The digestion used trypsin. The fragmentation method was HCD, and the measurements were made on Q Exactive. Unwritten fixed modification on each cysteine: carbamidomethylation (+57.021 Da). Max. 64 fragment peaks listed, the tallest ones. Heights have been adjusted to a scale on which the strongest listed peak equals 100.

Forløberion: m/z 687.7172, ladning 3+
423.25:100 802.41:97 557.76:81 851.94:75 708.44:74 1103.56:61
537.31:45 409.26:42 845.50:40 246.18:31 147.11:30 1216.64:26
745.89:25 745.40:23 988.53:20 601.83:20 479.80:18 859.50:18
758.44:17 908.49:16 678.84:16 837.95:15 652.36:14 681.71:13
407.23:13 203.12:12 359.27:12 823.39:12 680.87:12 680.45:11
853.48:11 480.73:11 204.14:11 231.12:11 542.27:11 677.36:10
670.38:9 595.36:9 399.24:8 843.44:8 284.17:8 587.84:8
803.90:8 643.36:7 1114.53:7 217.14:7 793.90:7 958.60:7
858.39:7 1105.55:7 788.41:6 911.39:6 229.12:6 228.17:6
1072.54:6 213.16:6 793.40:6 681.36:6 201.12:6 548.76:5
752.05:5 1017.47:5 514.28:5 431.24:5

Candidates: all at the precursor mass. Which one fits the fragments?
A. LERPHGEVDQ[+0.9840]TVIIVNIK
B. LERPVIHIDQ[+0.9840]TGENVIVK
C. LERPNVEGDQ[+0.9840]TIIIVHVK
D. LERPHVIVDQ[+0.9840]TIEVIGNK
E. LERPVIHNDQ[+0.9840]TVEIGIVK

Answer: B
Matched b and y ions stand at 2 for A, 21 for B, 4 for C, 5 for D and 12 for E.

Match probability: 99%
Ion assignments:
147.11 → y1
246.18 → y2
359.27 → y3
758.44 → y7
988.53 → y9
1103.56 → y10
1216.64 → y11
677.36 → y12 2+
399.24 → b3
595.36 → b5
708.44 → b6
845.50 → b7
423.25 → b7 2+
479.80 → b8 2+
537.31 → b9 2+
601.83 → b10 2+
652.36 → b11 2+
680.87 → b12 2+
802.41 → b14 2+
851.94 → b15 2+
908.49 → b16 2+
228.17 → y2-H2O
793.40 → b14-H2O 2+
843.44 → b15-NH3 2+
680.45 → a6
681.71 → parent-H2O 3+
201.12 → internal-ID-CO
213.16 → internal-VI
229.12 → internal-ID
793.90 → b14-H2O 2+ iso1